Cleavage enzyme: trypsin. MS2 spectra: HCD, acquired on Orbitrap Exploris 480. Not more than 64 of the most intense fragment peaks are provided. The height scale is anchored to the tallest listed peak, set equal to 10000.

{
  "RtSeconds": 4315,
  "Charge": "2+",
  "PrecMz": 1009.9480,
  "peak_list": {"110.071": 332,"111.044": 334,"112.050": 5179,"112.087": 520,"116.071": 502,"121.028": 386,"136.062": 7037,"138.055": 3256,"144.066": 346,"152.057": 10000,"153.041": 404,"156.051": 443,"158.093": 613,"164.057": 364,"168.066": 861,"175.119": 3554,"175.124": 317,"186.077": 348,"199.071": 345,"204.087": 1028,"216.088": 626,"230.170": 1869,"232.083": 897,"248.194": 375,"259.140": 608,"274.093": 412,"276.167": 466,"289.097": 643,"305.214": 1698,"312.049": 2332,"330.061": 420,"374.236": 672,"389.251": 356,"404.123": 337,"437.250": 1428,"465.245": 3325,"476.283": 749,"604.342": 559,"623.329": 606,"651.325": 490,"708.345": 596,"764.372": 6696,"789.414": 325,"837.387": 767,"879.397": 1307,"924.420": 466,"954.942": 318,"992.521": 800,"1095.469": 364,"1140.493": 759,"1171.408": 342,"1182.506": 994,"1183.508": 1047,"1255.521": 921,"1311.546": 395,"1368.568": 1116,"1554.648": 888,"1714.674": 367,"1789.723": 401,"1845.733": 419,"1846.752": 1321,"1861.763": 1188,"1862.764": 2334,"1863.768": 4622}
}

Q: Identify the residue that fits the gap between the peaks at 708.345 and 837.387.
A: The peaks are 129.042 apart, matching glutamate (E) with residue mass 129.043.

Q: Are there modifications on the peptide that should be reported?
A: Yes: a TMTpro tag on the N-terminus, carbamidomethylation on C1 and carbamidomethylation on C9.

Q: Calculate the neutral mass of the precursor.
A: It comes to 2017.881 Da, via (m/z − 1.00728) × 2.

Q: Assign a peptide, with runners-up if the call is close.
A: [+304.2071]-C[+57.0215]WGESSEDC[+57.0215]QSLTR
Confidence in the match: firm, 99%

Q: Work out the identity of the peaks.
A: 175.119 (y1 +R) | 276.167 (y2 +T) | 389.251 (y3 +L) | 476.283 (y4 +S) | 604.342 (y5 +Q) | 764.372 (y6 +C[+57.0215]) | 879.397 (y7 +D) | 1095.469 (y9 +SE) | 1182.506 (y10 +S) | 1311.546 (y11 +E) | 1368.568 (y12 +G) | 1554.648 (y13 +W) | 465.245 (b1 +[+304.2071]-C[+57.0215]) | 651.325 (b2 +W) | 708.345 (b3 +G) | 837.387 (b4 +E) | 924.420 (b5 +S) | 1140.493 (b7 +SE) | 1255.521 (b8 +D) | 158.093 (y1-NH3) | 259.140 (y2-NH3) | 437.250 (a1) | 623.329 (a2) | 404.123 (internal-DC[+57.0215]Q) | 112.087 (imm(R-NH3)) | 305.214 (tag ion) | 1183.508 (y10 isotope)

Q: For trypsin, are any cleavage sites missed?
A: Missed cleavages: none.

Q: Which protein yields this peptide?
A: Receptor tyrosine-protein kinase erbB-2 (ERBB2, P04626), residues 204 to 217.

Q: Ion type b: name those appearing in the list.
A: b1, b2, b3, b4, b5, b7 and b8.

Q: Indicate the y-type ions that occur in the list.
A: y1, y2, y3, y4, y5, y6, y7, y9, y10, y11, y12 and y13.